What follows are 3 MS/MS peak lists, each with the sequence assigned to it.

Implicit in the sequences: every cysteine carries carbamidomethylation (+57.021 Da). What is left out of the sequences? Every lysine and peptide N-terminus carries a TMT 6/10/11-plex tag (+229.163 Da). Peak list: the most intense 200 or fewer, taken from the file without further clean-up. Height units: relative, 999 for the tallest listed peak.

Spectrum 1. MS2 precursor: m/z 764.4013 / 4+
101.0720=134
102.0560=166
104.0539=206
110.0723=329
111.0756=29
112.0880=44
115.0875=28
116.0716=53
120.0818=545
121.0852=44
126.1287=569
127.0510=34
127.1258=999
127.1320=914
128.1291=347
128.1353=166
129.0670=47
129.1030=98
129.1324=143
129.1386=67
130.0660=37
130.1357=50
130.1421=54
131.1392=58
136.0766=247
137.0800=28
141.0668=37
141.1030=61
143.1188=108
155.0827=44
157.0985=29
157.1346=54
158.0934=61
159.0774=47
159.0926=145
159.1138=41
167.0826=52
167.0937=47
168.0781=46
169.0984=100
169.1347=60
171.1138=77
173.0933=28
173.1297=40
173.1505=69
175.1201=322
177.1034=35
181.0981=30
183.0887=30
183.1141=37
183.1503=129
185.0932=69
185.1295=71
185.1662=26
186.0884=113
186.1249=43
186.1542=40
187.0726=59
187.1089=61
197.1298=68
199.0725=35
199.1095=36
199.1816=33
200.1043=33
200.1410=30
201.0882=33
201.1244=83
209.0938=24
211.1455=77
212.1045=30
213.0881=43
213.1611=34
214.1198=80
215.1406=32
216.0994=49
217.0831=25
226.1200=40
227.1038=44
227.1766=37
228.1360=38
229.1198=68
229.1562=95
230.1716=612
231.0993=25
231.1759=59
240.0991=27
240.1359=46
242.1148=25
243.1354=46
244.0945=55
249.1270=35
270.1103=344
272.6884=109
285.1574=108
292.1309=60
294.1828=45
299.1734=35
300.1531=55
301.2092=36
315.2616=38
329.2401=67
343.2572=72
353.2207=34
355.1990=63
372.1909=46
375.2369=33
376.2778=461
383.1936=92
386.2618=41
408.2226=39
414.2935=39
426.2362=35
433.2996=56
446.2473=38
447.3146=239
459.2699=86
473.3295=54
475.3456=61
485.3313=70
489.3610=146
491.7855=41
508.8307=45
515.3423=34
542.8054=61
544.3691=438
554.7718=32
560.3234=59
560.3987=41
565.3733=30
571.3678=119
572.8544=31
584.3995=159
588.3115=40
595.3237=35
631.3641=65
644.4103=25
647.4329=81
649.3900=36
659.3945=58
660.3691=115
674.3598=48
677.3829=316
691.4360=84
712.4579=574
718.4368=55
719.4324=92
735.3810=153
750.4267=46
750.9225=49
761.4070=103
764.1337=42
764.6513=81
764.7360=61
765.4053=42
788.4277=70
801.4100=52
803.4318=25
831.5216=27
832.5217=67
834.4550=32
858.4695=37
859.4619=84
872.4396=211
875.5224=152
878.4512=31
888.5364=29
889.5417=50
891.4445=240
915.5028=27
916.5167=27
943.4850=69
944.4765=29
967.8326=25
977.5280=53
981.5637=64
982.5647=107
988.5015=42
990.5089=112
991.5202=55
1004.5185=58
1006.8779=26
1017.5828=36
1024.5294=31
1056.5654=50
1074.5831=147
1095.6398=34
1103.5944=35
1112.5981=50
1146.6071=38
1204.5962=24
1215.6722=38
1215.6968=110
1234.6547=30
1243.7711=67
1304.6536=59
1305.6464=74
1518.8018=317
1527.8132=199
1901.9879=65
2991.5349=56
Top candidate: VSSGAEMVLYSVNAITGGTEAQGEVTVR
Est. probability: 0.90
Elemental formula: C127[13C]4H217N34[15N]O46S
Precursor mass error: +7.2 ppm
Backbone bonds with an ion: 13 of 27
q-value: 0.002
Source protein: 2-isopropylmalate synthase (leuA, Q0KCT8)
Location: 442-469
Observed mass: 3053.576 Da
Marked peaks: 127.1258 -> tag reporter, 127.1320 -> tag reporter, 230.1716 -> tag ion, 126.1287 -> tag reporter, 128.1291 -> tag reporter, 175.1201 -> y1, 136.0766 -> imm(Y), 891.4445 -> b7, 104.0539 -> imm(M), 102.0560 -> imm(E), 128.1353 -> tag reporter, 129.1324 -> tag reporter, 101.0720 -> imm(Q), 660.3691 -> y6, 990.5089 -> b8, 859.4619 -> y8, 1305.6464 -> y13 isotope, 788.4277 -> y7, 129.1386 -> tag reporter, 329.2401 -> b1, 631.3641 -> b5, 158.0934 -> y1-NH3, 560.3234 -> b4, 1304.6536 -> y13, 231.1759 -> tag ion isotope, 131.1392 -> tag reporter, 991.5202 -> b8 isotope, 130.1421 -> tag reporter, 130.1357 -> tag reporter, 112.0880 -> imm(R-NH3), 988.5015 -> y9, 1103.5944 -> b9, 375.2369 -> y3, 1024.5294 -> y20-NH3^2+, 137.0800 -> imm(Y) isotope

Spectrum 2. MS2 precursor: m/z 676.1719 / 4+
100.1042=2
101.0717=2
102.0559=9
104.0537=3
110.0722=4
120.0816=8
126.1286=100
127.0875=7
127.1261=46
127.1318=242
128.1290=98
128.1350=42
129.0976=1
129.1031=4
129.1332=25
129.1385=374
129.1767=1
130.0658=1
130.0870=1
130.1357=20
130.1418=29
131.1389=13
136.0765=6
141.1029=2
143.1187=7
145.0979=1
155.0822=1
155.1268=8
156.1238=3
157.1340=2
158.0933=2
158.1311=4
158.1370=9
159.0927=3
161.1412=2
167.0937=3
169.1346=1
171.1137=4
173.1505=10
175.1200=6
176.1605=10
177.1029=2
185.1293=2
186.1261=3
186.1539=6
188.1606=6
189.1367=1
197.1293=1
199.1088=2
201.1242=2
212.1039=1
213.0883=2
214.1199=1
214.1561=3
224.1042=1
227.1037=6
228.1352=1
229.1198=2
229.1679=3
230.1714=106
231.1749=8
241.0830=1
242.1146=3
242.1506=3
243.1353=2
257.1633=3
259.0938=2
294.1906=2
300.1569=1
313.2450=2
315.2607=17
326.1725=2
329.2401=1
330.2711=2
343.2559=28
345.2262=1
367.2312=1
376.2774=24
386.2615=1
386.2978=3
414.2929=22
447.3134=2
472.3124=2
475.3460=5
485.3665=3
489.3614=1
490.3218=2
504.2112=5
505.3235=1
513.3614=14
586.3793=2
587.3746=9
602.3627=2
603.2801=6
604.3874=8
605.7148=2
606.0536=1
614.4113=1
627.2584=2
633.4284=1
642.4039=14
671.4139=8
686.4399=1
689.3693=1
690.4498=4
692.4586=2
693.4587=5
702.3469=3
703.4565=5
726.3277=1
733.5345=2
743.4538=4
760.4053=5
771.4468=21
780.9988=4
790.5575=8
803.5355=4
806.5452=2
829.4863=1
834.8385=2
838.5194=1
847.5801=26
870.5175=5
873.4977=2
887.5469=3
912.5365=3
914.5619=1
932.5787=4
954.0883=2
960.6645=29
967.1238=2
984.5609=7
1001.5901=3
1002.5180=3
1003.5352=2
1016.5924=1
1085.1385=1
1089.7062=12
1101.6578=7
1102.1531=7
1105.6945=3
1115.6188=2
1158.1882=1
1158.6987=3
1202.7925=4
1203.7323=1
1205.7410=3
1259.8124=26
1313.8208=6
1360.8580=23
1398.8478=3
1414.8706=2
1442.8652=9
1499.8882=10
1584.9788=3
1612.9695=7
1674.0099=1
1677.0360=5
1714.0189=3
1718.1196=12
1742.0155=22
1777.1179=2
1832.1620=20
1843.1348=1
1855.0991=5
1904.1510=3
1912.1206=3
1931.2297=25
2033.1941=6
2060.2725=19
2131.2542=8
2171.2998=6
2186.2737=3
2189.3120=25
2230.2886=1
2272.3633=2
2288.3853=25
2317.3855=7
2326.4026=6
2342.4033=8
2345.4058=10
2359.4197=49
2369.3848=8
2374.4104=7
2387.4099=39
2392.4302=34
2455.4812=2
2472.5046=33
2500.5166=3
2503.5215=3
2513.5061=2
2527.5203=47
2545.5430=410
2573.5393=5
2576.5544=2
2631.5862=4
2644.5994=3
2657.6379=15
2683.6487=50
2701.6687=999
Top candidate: LAVEEVNKTGLEIGGKK
Est. probability: 0.99
Elemental formula: C110[13C]16H217N25[15N]4O34
Precursor mass error: +0.9 ppm
Backbone bonds with an ion: 16 of 16
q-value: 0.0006
Source protein: ABC-type transporter, periplasmic component: HAAT family (livK2, Q0K7B6)
Location: 75-91
Observed mass: 2700.658 Da
Marked peaks: 2701.6687 -> precursor, 129.1385 -> tag reporter, 127.1318 -> tag reporter, 230.1714 -> tag ion, 126.1286 -> tag reporter, 128.1290 -> tag reporter, 2359.4197 -> y16, 127.1261 -> tag reporter, 128.1350 -> tag reporter, 960.6645 -> y5, 130.1418 -> tag reporter, 343.2559 -> b1, 847.5801 -> y4, 1259.8124 -> y8, 1931.2297 -> y12, 129.1332 -> tag reporter, 2189.3120 -> y14, 2288.3853 -> y15, 376.2774 -> y1, 1360.8580 -> y9, 1742.0155 -> b12, 414.2929 -> b2, 771.4468 -> b5, 130.1357 -> tag reporter, 1832.1620 -> y11, 2060.2725 -> y13, 315.2607 -> a1, 513.3614 -> b3, 642.4039 -> b4, 131.1389 -> tag reporter, 1089.7062 -> y6, 1718.1196 -> y10, 1499.8882 -> b10, 1442.8652 -> b9, 102.0559 -> imm(E), 790.5575 -> y3, 231.1749 -> tag ion isotope, 671.4139 -> b8^2+, 2342.4033 -> y16-NH3, 984.5609 -> b7, 1612.9695 -> b11, 2171.2998 -> y14-H2O, 2326.4026 -> b16, 1855.0991 -> b13, 870.5175 -> b6, 1202.7925 -> y7, 743.4538 -> a5, 1714.0189 -> a12, 386.2978 -> a2, 485.3665 -> a3, 1584.9788 -> a11, 1912.1206 -> b14, 1414.8706 -> a9, 733.5345 -> y2, 472.3124 -> internal GGK, 300.1569 -> internal AVE, 614.4113 -> a4, 228.1352 -> internal IGG

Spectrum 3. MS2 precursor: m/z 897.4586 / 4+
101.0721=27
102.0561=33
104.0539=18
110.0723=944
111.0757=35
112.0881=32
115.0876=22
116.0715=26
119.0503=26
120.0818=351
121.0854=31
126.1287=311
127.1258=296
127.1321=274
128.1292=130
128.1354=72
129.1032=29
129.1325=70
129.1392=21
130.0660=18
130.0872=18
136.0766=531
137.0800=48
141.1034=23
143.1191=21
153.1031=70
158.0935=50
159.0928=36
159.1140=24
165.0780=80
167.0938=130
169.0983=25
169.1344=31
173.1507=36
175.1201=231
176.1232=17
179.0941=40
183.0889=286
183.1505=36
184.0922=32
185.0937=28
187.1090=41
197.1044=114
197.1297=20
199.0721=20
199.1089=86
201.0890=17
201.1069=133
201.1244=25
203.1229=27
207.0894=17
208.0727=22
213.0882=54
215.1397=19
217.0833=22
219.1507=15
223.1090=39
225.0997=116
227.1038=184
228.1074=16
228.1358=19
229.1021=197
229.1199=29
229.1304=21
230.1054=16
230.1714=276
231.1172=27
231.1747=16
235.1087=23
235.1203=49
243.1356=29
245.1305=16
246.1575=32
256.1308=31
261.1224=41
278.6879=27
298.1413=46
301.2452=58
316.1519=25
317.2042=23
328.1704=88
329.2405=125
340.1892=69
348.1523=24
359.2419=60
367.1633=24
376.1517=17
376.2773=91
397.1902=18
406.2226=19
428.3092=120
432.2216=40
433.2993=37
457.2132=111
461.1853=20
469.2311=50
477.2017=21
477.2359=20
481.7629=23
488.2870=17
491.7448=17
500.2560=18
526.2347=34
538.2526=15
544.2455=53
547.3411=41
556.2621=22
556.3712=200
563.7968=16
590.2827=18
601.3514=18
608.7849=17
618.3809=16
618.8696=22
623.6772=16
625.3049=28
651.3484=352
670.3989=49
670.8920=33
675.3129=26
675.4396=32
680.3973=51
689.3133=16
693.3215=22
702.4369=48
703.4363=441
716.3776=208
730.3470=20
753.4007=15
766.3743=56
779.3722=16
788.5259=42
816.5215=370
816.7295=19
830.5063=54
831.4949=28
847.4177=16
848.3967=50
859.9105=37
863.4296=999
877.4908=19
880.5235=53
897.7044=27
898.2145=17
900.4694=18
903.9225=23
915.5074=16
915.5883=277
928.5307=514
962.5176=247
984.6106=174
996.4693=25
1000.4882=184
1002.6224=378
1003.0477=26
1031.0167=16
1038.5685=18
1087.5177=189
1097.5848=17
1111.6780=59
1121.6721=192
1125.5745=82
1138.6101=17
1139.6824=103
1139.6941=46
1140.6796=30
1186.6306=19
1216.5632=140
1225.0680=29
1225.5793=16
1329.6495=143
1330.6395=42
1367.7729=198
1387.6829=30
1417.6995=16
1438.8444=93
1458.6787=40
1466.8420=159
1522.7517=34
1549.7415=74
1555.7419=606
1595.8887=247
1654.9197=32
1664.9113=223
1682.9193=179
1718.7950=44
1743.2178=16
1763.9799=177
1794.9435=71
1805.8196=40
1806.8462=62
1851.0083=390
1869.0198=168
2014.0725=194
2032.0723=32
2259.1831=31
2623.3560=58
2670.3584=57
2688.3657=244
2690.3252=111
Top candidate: VVQFLVSHPMVESVSYPELESHPDYELAR
Est. probability: 0.99
Elemental formula: C160[13C]4H249N38[15N]O49S
Precursor mass error: +1.0 ppm
Backbone bonds with an ion: 27 of 28
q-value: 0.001
Source protein: O-Acetylhomoserine sulfhydrylase (metY1, Q0KC18)
Location: 303-331
Observed mass: 3585.805 Da
Marked peaks: 863.4296 -> y7, 110.0723 -> imm(H), 1555.7419 -> y13, 136.0766 -> imm(Y), 703.4363 -> b4, 1851.0083 -> b15-H2O, 1002.6224 -> b7, 816.5215 -> b5, 651.3484 -> y5, 120.0818 -> imm(F), 126.1287 -> tag reporter, 127.1258 -> tag reporter, 915.5883 -> b6, 230.1714 -> tag ion, 127.1321 -> tag reporter, 1595.8887 -> b12, 175.1201 -> y1, 1664.9113 -> b13-H2O, 556.3712 -> b3, 1367.7729 -> b10, 229.1021 -> internal PM, 2014.0725 -> b16-H2O, 1121.6721 -> b8-H2O, 1087.5177 -> y9, 1000.4882 -> y8, 227.1038 -> internal PE, 1682.9193 -> b13, 1763.9799 -> b14-H2O, 984.6106 -> b7-H2O, 1869.0198 -> b15, 1466.8420 -> b11, 1329.6495 -> y11, 1216.5632 -> y10, 201.1069 -> internal PM-CO, 128.1292 -> tag reporter, 329.2405 -> b1, 428.3092 -> b2, 225.0997 -> internal SH, 197.1044 -> internal SH-CO, 457.2132 -> internal PMVE, 1139.6824 -> b8, 1438.8444 -> a11, 328.1704 -> internal PMV, 199.1089 -> internal PE-CO, 128.1354 -> tag reporter, 129.1325 -> tag reporter, 340.1892 -> internal PEL, 359.2419 -> y3, 301.2452 -> a1, 766.3743 -> y6, 213.0882 -> internal PD, 544.2455 -> internal PMVES, 158.0935 -> y1-NH3, 469.2311 -> internal PELE, 235.1203 -> internal HP, 137.0800 -> imm(Y) isotope, 298.1413 -> internal VES-H2O, 1718.7950 -> y14, 788.5259 -> a5, 261.1224 -> internal YP, 187.1090 -> internal VS, 432.2216 -> y7^2+, 1458.6787 -> y12, 859.9105 -> y14^2+, 111.0757 -> imm(H) isotope, 102.0561 -> imm(E), 112.0881 -> imm(R-NH3), 2032.0723 -> b16, 246.1575 -> y2, 675.4396 -> a4, 1654.9197 -> a13, 121.0854 -> imm(F) isotope, 1140.6796 -> b8 isotope, 229.1199 -> internal VE, 243.1356 -> internal EL, 185.0937 -> internal PD-CO, 203.1229 -> internal MV-CO, 101.0721 -> imm(Q), 231.1172 -> internal MV, 169.0983 -> internal VS-H2O, 201.1244 -> internal VE-CO, 316.1519 -> internal VES, 996.4693 -> y17^2+, 159.1140 -> internal VS-CO, 217.0833 -> internal ES, 618.8696 -> b9^2+, 693.3215 -> internal PELESH, 556.2621 -> internal PELES, 129.1392 -> tag reporter, 229.1304 -> y2-NH3, 477.2017 -> internal SYPE, 477.2359 -> internal YELA, 199.0721 -> internal ES-H2O, 816.7295 -> y21^3+, 215.1397 -> internal EL-CO, 228.1358 -> internal VQ, 104.0539 -> imm(M), 608.7849 -> y10^2+, 176.1232 -> y1 isotope, 376.1517 -> internal PDY, 488.2870 -> y4, 207.0894 -> internal SH-H2O, 491.7448 -> y8-H2O^2+, 230.1054 -> internal PM isotope, 228.1074 -> internal PE isotope, 689.3133 -> internal PDYELA, 231.1747 -> tag ion isotope

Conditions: Sample from Cupriavidus necator H16. Cells lysed in urea or heated over a 30–100 °C gradient then lysed; tryptic digestion, TMT-10plex labelling for thermal profiling; nano-LC C18, 300 min gradient; Q Exactive positive mode, top-12 DDA HCD; MaxQuant search. Enzyme: trypsin. Source instrument: Q Exactive. Note that fragments of known charge are reported as if singly charged.